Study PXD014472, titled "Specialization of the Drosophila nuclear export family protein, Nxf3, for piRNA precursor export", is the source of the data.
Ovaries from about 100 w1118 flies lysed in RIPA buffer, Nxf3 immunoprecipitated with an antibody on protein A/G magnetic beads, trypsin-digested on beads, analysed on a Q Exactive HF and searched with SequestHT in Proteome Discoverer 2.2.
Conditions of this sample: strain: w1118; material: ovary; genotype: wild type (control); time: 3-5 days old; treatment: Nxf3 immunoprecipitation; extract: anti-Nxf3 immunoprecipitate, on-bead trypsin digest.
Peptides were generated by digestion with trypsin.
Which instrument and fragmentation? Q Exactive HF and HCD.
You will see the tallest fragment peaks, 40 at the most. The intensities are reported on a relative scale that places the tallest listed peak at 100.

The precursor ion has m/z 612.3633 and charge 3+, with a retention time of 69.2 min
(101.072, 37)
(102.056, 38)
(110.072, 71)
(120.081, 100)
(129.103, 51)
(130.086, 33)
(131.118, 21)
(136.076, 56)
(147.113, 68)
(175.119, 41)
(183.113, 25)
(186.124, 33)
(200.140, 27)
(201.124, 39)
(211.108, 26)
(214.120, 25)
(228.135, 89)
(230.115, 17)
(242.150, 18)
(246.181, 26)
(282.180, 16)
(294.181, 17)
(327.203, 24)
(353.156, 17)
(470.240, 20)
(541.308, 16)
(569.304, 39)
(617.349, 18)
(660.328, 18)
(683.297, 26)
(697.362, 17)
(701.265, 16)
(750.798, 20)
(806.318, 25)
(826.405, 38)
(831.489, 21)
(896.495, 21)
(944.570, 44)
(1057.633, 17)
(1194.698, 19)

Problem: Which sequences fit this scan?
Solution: INVVSQHILTIIEEVK
Estimated confidence: 0.99
Not ruled out: nothing close

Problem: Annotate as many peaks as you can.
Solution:
  147.113 y1 +K
  246.181 y2 +V
  617.349 y5 +IEE
  831.489 y7 +TI
  944.570 y8 +L
  1194.698 y10 +HI
  228.135 b2 +IN
  327.203 b3 +V
  129.103 y1-H2O
  130.086 y1-NH3
  211.108 b2-NH3
  200.140 a2
  353.156 SQH internal
  101.072 imm(Q)
  102.056 imm(E)
  110.072 imm(H)

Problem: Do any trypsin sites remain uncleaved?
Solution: Count: 0.

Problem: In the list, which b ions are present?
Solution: b2 and b3.

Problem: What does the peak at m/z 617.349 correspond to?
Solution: Assignment for m/z 617.349: y5, i.e. the last 5 residues (IEEVK), charge 1+.

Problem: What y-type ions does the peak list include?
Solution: y1, y2, y5, y7, y8 and y10.